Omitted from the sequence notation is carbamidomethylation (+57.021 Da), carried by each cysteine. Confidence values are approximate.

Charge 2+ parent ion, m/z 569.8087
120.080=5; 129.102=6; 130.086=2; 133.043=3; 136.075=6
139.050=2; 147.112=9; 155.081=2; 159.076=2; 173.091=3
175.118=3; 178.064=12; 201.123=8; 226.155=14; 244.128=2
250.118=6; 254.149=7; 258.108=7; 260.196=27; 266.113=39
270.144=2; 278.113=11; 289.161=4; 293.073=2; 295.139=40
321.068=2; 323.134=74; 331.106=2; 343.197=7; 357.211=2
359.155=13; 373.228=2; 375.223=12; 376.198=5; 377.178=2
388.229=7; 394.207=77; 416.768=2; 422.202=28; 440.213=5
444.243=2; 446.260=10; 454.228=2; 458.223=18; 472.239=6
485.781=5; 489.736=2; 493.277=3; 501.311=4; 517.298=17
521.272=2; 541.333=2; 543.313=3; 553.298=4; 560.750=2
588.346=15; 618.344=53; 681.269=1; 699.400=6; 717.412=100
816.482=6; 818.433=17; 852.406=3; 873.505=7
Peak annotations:
y1	147.112
y2	260.196
y3	375.223
y4	446.260
y5	517.298
y6	618.344
y7	717.412
y8	816.482
y9	873.505
y10^2	485.781
b3	266.113
b4	323.134
b5	422.202
b6	521.272
y1-H2O	129.102
y1-NH3	130.086
y3-H2O	357.211
y7-H2O	699.400
a4	295.139
a5	394.207
a6	493.277
internal GP	155.081
internal TA	173.091
internal VT	201.123
internal TAA	244.128
internal PGV	254.149
internal AAD	258.108
internal VTAA	343.197
internal TAAD	359.155
Match: [Gln->pyro-Glu]-QGPGVVTAADIK
P(correct): 99%
Other contenders: -
Modified residues: cyclisation to pyroglutamate on the N-terminus; Theoretical neutral mass: 1137.6030 Da; Intensity explained: 76%; Backbone bonds with an ion: 10 of 11; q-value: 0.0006; Observed mass: 1137.603 Da; Order taken from the database: Q1-G2

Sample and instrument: The sample was digested using trypsin. Instrument: Orbitrap Fusion Lumos.